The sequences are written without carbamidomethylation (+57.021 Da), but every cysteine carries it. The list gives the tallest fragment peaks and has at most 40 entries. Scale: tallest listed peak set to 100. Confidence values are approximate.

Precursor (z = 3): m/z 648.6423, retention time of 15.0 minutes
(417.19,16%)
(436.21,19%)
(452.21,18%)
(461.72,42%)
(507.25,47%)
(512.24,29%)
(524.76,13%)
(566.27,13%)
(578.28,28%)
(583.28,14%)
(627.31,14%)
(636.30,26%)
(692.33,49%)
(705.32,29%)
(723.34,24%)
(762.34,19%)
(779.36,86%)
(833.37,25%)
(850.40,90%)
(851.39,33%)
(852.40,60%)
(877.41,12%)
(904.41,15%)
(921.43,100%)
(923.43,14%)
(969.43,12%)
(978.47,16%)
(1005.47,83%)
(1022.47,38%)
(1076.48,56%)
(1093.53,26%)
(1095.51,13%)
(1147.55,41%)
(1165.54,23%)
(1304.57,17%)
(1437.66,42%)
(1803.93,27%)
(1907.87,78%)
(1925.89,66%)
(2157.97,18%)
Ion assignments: 417.19 b8-18(2+); 436.21 y4; 452.21 y10-18(2+); 461.72 b9(2+); 507.25 y5; 512.24 b10(2+); 578.28 y6; 583.28 b12(2+); 636.30 b6; 692.33 y7; 705.32 b7-18; 723.34 b7; 762.34 y8-17; 779.36 y8; 833.37 y9-17; 850.40 y9; 851.39 b8; 904.41 b9-18; 921.43 y10; 1005.47 b10-18; 1022.47 y11; 1076.48 y12-17; 1093.53 y12; 1147.55 b12-18; 1165.54 b12; 1437.66 b15
Putative peptide: SRAYSASQATAASNAASSSR
ID confidence: almost certain, 99%
PTMs: none | Monoisotopic mass: 1942.9093 Da | Error: -2.2 ppm | Cleavages seen: 11 of 19 | From protein: Fibroin 2A (A0A8K1SRZ6) | Order not shown by the fragments: S1-A6, S17-R20

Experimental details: The peptides result from digestion with trypsin. Instrument used: timsTOF Pro.